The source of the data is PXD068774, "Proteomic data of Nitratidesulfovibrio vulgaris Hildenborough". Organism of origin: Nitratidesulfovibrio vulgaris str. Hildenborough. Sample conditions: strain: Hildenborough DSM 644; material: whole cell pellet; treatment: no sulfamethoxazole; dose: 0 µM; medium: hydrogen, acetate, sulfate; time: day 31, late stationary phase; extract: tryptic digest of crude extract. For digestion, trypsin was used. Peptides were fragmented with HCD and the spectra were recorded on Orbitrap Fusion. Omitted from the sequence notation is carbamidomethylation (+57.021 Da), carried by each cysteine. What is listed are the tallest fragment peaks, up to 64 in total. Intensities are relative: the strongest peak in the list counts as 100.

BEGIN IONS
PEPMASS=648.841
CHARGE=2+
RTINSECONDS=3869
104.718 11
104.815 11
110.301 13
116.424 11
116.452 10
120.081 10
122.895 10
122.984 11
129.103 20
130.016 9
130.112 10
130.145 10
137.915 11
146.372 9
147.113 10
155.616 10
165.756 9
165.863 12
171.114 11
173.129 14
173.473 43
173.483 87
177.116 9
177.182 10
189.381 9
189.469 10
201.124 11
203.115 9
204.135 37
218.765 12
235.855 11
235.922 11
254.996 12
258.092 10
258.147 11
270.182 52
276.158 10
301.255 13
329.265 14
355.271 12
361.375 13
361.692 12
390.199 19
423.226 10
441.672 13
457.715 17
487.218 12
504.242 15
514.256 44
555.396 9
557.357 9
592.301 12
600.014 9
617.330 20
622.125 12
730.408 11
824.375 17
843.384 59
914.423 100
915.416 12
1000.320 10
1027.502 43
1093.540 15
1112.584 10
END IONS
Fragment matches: 129.103 -> y1-H2O | 147.113 -> y1 | 171.114 -> b2 | 204.135 -> y2 | 270.182 -> b3 | 390.199 -> y4 | 457.715 -> y9^2+ | 514.256 -> y10^2+ | 592.301 -> y12^2+ | 843.384 -> y8 | 914.423 -> y9 | 1027.502 -> y10
Likeliest peptide: IGVIAGCHVADGK (99%)
Chemical formula: C55H93N17O17S
Explained intensity: 38%
Organism: Nitratidesulfovibrio vulgaris
Neutral mass: 1295.667 Da